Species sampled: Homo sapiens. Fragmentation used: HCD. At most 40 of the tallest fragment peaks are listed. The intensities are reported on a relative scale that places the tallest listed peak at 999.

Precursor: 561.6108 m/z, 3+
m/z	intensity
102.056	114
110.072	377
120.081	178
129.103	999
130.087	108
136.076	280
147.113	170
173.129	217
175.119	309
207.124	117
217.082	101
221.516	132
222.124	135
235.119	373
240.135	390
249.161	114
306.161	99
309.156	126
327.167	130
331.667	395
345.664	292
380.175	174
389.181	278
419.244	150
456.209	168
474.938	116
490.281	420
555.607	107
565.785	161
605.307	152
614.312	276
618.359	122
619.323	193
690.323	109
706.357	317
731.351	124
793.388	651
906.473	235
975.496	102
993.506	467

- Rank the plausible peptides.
  [Gln->pyro-Glu]-QKSEPHSLSSEALMR (high)

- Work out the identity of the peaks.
  175.119 is y1; 306.161 is y2; 419.244 is y3; 490.281 is y4; 619.323 is y5; 706.357 is y6; 793.388 is y7; 906.473 is y8; 993.506 is y9; 565.785 is y10(2+); 614.312 is y11(2+); 240.135 is b2; 327.167 is b3; 456.209 is b4; 690.323 is b6; 345.664 is b6(2+); 389.181 is b7(2+); 975.496 is y9-H2O; 605.307 is y11-H2O(2+); 222.124 is b2-H2O; 309.156 is b3-H2O; 380.175 is b7-H2O(2+); 555.607 is parent-H2O(3+); 207.124 is int PH-CO; 217.082 is int SE; 235.119 is int PH; 102.056 is immonium E; 110.072 is immonium H

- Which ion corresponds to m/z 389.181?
  m/z 389.181, ion b7(2+), the first 7 residues (QKSEPHS), charge 2+.

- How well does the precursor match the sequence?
  The m/z should be 561.6104 in theory, so the error is +0.7 ppm.

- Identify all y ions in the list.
  y1, y2, y3, y4, y5, y6, y7, y8, y9, y10 and y11.

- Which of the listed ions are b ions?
  b2, b3, b4, b6 and b7.